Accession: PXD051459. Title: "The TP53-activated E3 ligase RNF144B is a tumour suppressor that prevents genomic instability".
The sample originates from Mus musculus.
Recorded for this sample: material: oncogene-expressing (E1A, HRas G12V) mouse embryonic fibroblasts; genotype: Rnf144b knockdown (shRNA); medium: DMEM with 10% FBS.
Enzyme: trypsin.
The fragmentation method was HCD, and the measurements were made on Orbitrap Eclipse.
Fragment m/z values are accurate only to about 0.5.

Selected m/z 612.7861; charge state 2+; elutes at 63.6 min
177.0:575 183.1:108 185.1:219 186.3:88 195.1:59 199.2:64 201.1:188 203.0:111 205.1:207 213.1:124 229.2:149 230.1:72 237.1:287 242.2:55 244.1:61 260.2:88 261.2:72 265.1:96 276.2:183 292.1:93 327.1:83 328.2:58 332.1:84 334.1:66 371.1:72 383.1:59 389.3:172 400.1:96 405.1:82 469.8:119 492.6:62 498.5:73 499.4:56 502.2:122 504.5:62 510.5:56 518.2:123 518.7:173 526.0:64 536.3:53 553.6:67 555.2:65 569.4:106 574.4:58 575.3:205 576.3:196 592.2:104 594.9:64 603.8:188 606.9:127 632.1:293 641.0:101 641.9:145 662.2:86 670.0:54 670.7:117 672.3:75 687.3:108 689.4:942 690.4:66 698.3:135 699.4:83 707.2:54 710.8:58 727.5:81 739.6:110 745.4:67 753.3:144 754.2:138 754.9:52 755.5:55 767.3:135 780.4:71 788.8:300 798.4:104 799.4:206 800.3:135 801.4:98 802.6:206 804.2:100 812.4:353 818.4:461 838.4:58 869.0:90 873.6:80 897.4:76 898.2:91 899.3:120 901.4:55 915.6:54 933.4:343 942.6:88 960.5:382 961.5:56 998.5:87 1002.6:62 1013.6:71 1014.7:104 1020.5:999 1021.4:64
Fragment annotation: 276.2 [y(2)+], 389.3 [y(3)+], 575.3 [y(4)+], 689.4 [y(6)+], 818.4 [y(7)+], 933.4 [y(8)+], 1020.5 [y(9)+], 205.1 [b(2)+], 292.1 [b(3)+], 536.3 [b(5)+], 672.3 [y(6)-NH3+], 518.2 [b(5)-H2O+], 177.0 [a(2)+], 603.8 [parent-H2O++], 690.4 [y(6)+ isotope], 1021.4 [y(9)+ isotope]
Match: GFSDEGGWLTR
Assignment confidence: 0.99
PTMs: none | Chemical formula: C54H77N15O18 | Explained intensity: 34% | Bond coverage: 7 of 10 | Protein: Sequestosome-1 (Sqstm1, Q64337) | Protein positions: 407-417 | Cleavage: one end was not made by the enzyme | Residues the ladder does not order: G1-F2, T10-R11